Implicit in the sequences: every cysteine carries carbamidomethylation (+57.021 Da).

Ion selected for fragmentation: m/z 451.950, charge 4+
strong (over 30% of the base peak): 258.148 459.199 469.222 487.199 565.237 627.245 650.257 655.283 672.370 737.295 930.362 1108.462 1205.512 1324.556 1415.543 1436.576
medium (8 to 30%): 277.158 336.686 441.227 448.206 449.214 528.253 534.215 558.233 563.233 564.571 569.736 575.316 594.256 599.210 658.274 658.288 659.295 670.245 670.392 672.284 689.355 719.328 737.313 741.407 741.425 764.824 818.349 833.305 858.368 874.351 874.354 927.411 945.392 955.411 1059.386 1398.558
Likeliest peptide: LYGEHPYAHSSDGDEK
Match probability: 99%
Could also be: nothing close
PTMs: none
Chemical formula: C78H109N21O29
Calculated monoisotopic mass: 1803.7700 Da
Intensity explained: 44%
Backbone bonds with an ion: 10 of 15
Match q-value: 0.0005
Peaks accounted for:
ion	m/z
y4+	448.206
y5+	563.233
y6+	650.257
y7+	737.295
y8+	874.354
y9+	945.392
y10+	1108.462
y11+	1205.512
y14++	764.824
y15+++	564.571
b2+	277.158
y2-H2O+	258.148
y11-H2O++	594.256
y12-H2O+	1324.556
internal-YAHS	459.199
internal-HPYA	469.222
internal-YGEH	487.199

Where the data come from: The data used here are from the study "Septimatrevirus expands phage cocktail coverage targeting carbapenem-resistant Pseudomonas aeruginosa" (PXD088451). Digest: trypsin. Note that the instrument was timsTOF HT.